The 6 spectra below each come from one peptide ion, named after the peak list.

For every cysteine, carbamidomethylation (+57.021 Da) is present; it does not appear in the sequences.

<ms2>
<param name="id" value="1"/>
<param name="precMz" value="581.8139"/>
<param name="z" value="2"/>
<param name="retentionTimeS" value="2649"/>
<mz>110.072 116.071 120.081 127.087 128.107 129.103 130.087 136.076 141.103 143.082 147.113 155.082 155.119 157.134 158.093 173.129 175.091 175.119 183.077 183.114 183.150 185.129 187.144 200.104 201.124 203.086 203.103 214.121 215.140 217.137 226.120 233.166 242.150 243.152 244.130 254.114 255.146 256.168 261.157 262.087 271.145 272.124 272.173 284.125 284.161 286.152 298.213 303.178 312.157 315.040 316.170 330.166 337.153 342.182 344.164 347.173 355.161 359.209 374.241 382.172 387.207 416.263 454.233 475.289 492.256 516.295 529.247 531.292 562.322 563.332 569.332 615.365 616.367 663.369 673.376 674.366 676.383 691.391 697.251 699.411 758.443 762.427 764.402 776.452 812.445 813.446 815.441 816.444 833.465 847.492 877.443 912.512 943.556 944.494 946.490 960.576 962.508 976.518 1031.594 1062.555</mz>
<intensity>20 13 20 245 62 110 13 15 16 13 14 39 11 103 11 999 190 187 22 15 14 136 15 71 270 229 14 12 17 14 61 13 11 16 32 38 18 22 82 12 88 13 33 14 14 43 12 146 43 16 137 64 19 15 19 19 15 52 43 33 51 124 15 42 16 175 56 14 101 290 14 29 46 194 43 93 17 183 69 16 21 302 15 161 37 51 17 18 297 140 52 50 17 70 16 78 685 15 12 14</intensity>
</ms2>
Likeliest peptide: TVEAAQFIQR
Certainty: very high, 99%
Other candidates: -
Modified residues: none; Theoretical neutral mass: 1161.6142 Da; Precursor error: -0.8 ppm; Observed mass: 1161.613 Da
Peak labels:
173.129	a2
962.508	y8
762.427	y6
833.465	y7
563.332	y4
201.124	b2
175.119	y1
691.391	y5
303.178	y2
416.263	y3
674.366	y5-NH3
200.104	internal AQ
944.494	y8-H2O
330.166	b3
312.157	b3-H2O
286.152	y2-NH3
254.114	internal EAA-H2O
120.081	immonium F
347.173	internal AQF
816.444	y7-NH3
454.233	b5-H2O
183.114	b2-H2O
531.292	y9++
272.124	internal EAA
143.082	internal AA
242.150	internal IQ
158.093	y1-NH3

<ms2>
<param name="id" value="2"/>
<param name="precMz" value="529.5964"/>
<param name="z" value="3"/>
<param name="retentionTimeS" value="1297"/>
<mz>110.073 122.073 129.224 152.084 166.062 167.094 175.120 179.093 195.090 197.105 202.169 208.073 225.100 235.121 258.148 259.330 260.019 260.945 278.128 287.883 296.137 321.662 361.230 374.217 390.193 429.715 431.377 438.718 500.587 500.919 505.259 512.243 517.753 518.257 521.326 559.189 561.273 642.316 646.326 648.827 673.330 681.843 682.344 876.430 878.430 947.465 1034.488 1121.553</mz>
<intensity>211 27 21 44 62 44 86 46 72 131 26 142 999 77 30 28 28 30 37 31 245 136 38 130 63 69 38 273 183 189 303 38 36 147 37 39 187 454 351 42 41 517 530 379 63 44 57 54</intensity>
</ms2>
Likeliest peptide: SHAGLSSAPHHMAQR
Certainty: very high, 99%
Other candidates: -
Modified residues: none; Theoretical neutral mass: 1585.7532 Da; Precursor error: +8.9 ppm; Observed mass: 1585.767 Da
Peak labels:
225.100	b2
682.344	y13++ isotope
681.843	y13++
642.316	y5
876.430	y7
646.326	y12++
505.259	y4
438.718	y7++
296.137	b3
110.073	immonium H
500.919	y14+++ isotope
561.273	y10++
500.587	y14+++
321.662	y5++
197.105	a2
374.217	y3
175.120	y1
235.121	internal PH
390.193	y6++
947.465	y8
673.330	y13-NH3++
278.128	b3-H2O
517.753	y9++
258.148	internal GLS

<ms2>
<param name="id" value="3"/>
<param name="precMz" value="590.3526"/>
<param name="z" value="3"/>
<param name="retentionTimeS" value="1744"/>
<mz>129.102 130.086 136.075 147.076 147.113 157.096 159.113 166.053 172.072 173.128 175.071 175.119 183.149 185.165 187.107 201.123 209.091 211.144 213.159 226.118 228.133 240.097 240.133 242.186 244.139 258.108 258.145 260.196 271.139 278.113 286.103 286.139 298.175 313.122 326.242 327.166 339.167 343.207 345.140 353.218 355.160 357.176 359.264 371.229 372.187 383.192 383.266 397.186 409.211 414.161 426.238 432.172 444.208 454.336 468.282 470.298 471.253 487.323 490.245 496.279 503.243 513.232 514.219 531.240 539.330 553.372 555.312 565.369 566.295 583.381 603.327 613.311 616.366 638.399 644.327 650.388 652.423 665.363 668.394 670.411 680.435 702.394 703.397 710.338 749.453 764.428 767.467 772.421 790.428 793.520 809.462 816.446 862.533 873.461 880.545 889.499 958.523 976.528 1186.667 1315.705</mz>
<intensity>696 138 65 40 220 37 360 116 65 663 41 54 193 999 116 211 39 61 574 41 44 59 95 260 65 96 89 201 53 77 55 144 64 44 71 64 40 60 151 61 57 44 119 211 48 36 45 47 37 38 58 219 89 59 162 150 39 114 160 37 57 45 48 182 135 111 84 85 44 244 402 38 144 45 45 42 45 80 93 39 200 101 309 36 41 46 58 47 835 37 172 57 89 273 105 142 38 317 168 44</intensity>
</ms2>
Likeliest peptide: IVLKEPISVSSEQVLK
Certainty: very high, 99%
Other candidates: -
Modified residues: none; Theoretical neutral mass: 1768.0346 Da; Precursor error: +0.8 ppm; Observed mass: 1768.036 Da
Peak labels:
185.165	a2
790.428	y7
129.102	y1-H2O
173.128	internal IS-CO
213.159	b2
159.113	internal SV-CO
976.528	y9
703.397	y6
242.186	y2-H2O
583.381	b5
147.113	y1
432.172	internal SSEQ
371.229	internal LKE
201.123	internal IS
260.196	y2
680.435	b6
183.149	internal PI-CO
1186.667	y11
468.282	internal LKEP
345.140	internal SEQ
470.298	y4-NH3
616.366	y5
889.499	y8
130.086	y1-NH3
359.264	y3
187.107	internal SV
487.323	y4
880.545	b8
258.108	internal EQ
240.133	internal KE-H2O
258.145	internal KE
444.208	internal SEQV
862.533	b8-H2O
565.369	b5-H2O
326.242	b3
298.175	internal PIS
353.218	internal LKE-H2O
211.144	internal PI
240.097	internal EQ-H2O
454.336	b4
772.421	y7-H2O
1315.705	y12
228.133	internal QV
357.176	internal EQV
175.071	internal SS
339.167	internal EQV-H2O
147.076	internal SS-CO
958.523	y9-H2O
793.520	b7

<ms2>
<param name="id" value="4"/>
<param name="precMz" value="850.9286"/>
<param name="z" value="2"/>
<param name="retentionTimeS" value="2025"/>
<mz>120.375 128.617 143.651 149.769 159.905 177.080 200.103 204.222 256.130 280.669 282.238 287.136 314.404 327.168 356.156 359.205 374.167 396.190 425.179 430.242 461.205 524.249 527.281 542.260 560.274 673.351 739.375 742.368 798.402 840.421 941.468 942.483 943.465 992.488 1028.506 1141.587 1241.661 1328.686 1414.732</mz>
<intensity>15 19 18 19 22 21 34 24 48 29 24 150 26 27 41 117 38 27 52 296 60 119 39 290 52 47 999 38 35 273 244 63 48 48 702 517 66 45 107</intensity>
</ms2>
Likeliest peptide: SAQSSVLSTTPPDAPSR
Certainty: very high, 99%
Other candidates: -
Modified residues: none; Theoretical neutral mass: 1699.8377 Da; Precursor error: +2.9 ppm; Observed mass: 1699.843 Da
Peak labels:
739.375	y7
1028.506	y10
1141.587	y11
430.242	y4
542.260	b6-H2O
840.421	y8
941.468	y9
287.136	b3
359.205	y3
1414.732	y14
461.205	b5
560.274	b6
256.130	internal APS
673.351	b7
356.156	b4-H2O
374.167	b4
742.368	b8-H2O
798.402	y16-H2O++
200.103	internal AQ

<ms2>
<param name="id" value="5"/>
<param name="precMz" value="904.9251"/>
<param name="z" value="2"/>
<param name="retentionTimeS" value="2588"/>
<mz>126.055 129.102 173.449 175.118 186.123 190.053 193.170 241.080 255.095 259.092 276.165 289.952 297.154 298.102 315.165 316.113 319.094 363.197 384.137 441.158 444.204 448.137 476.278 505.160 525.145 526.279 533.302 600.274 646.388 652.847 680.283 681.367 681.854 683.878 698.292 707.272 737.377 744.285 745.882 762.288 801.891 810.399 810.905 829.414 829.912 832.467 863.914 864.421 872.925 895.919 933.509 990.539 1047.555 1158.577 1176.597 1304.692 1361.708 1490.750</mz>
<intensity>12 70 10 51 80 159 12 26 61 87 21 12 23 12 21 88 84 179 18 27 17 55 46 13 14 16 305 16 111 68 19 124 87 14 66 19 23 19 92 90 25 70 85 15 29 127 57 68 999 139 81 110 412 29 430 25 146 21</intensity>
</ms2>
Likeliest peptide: (+42.01)-M(+15.99)EEGKEGGTWLGISTR
Certainty: very high, 99%
Other candidates: -
Modified residues: acetylation on the N-terminus and oxidation on M1; Theoretical neutral mass: 1807.8411 Da; Precursor error: -3.0 ppm; Observed mass: 1807.836 Da
Peak labels:
872.925	precursor-CH4SO++
1176.597	y11
1047.555	y10
533.302	y5
363.197	y3
190.053	b1
1361.708	y13
895.919	precursor-H2O++
832.467	y7
681.367	y13++
646.388	y6
990.539	y9
745.882	y14++
762.288	b6
316.113	internal EEG
259.092	internal EE
810.905	y15++ isotope
319.094	b2
933.509	y8
186.123	internal GK
810.399	y15++
652.847	y12++
698.292	b6-CH4SO
255.095	b2-CH4SO
448.137	b3
175.118	y1
476.278	y4
1158.577	y11-H2O
441.158	b4-CH4SO
241.080	internal EE-H2O
1304.692	y12
801.891	y15-NH3++
297.154	internal EGK-H2O
737.377	y14-NH3++
315.165	internal EGK
276.165	y2
1490.750	y14
744.285	b6-H2O
384.137	b3-CH4SO
444.204	internal EEGK
505.160	b4
298.102	internal EEG-H2O

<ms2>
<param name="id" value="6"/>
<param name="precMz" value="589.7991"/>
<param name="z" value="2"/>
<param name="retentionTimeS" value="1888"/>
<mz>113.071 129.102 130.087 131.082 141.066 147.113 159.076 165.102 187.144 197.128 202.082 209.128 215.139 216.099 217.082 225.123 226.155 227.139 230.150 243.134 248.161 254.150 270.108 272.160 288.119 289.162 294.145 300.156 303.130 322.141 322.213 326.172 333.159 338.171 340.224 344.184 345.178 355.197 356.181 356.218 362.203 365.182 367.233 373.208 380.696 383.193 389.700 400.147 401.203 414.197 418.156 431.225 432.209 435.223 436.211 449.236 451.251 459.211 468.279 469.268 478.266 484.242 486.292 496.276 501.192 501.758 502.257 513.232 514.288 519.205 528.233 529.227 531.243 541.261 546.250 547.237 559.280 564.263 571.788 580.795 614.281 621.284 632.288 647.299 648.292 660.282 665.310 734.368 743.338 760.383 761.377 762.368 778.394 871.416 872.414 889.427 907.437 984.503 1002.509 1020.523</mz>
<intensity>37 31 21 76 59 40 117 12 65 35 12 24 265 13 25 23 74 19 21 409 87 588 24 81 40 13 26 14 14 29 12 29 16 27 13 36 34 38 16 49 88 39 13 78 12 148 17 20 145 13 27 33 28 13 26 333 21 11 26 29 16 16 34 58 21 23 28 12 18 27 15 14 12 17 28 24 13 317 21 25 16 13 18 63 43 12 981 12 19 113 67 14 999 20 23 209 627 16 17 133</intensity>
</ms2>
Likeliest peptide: GTLELTDSNTK
Certainty: very high, 99%
Other candidates: -
Modified residues: none; Theoretical neutral mass: 1177.5826 Da; Precursor error: +0.8 ppm; Observed mass: 1177.584 Da
Peak labels:
778.394	y7
665.310	y6
907.437	y8
254.150	b3-H2O
243.134	internal LE
449.236	y4
564.263	y5
215.139	internal TL
889.427	y8-H2O
383.193	b4-H2O
401.203	b4
1020.523	y9
159.076	b2
760.383	y7-H2O
362.203	y3
248.161	y2
272.160	b3
373.208	a4
131.082	a2
187.144	internal TL-CO
647.299	y6-H2O
141.066	b2-H2O
496.276	b5-H2O
356.218	internal LEL
147.113	y1
344.184	internal TLE
197.128	internal TL-H2O
345.178	y3-NH3
486.292	a5
431.225	y4-H2O
129.102	y1-H2O
326.172	internal TLE-H2O
502.257	y9-H2O++ isotope
432.209	y4-NH3
546.250	y5-H2O
418.156	internal TDSN
580.795	precursor-H2O++
217.082	internal TD
547.237	y5-NH3
501.758	y9-H2O++
225.123	internal LE-H2O
130.087	y1-NH3
230.150	y2-H2O
514.288	b5
389.700	y7++
1002.509	y9-H2O
333.159	y6++
303.130	internal SNT
216.099	internal NT
202.082	internal SN
380.696	y7-H2O++
459.211	internal ELTD

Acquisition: The sample was obtained from Homo sapiens. Method used for fragmentation: HCD.